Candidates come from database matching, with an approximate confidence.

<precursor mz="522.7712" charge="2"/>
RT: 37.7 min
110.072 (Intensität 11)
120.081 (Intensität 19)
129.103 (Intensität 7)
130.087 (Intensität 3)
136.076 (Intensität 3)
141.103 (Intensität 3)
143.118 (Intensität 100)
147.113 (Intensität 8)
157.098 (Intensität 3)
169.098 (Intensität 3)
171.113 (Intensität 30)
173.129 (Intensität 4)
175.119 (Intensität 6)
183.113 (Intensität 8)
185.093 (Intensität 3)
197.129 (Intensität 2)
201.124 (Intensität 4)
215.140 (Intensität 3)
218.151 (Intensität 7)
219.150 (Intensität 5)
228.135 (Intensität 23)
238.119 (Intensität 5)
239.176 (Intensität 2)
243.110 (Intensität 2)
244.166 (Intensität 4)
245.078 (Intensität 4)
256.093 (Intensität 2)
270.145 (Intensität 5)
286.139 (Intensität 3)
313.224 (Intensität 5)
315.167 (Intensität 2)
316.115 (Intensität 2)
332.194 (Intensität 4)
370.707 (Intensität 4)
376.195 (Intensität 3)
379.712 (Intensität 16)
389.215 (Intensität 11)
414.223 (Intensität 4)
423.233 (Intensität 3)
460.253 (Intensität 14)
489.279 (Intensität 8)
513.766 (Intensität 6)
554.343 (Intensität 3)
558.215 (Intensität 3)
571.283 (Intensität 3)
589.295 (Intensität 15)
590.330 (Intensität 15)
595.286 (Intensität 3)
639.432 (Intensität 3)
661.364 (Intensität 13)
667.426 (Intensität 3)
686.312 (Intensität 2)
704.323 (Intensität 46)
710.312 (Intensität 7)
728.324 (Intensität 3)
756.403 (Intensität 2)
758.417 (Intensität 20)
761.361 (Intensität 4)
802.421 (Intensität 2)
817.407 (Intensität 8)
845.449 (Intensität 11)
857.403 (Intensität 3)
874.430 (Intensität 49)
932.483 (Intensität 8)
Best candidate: GLGLDEAGNAK (99%)
Modified residues: none
Molecular formula: C43H73N13O17
Theoretical neutral mass: 1043.5247 Da
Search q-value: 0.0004
Protein match: RuvB-like 1 (ruvbl1, Q8AWW7)
Location: 23-33
Species: Danio rerio
Observed mass: 1043.528 Da
Order not fixed by the main ion series: G1-L2
Ions assigned: 147.113 = y1 +K; 218.151 = y2 +A; 332.194 = y3 +N; 389.215 = y4 +G; 460.253 = y5 +A; 589.295 = y6 +E; 704.323 = y7 +D; 817.407 = y8 +L; 874.430 = y9 +G; 171.113 = b2 +GL; 228.135 = b3 +G; 129.103 = y1-H2O; 130.087 = y1-NH3; 201.124 = y2-NH3; 315.167 = y3-NH3; 571.283 = y6-H2O; 686.312 = y7-H2O; 857.403 = y9-NH3; 143.118 = a2; 513.766 = prec-H2O++; 243.110 = AGN internal; 245.078 = DE internal; 286.139 = GLD internal; 316.115 = DEA internal

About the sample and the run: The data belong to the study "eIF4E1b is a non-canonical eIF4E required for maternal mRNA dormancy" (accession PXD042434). The sample was obtained from Danio rerio. Digested with trypsin. The experiment used HCD for fragmentation.